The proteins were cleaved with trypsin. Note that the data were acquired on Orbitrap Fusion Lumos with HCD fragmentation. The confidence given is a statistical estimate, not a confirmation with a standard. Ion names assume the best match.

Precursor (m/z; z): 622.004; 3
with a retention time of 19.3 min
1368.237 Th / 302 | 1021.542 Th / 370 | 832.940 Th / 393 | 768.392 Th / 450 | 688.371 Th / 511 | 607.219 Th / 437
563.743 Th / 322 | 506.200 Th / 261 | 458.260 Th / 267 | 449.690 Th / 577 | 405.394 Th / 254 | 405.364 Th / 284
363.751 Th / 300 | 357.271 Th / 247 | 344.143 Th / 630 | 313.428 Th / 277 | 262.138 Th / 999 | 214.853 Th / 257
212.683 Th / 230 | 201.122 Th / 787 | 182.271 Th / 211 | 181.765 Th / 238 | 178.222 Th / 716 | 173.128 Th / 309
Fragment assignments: 173.13 [a2]; 201.12 [b2]; 458.26 [b4]; 688.37 [y6]; 768.39 [y14^2+]; 1021.54 [y9]
Assignment: SLKEGQTVSFVAERGQK (prob. 90%)
Elemental formula: C80H134N24O27; Monoisotopic mass: 1862.9850 Da; Bonds covered: 5 of 16; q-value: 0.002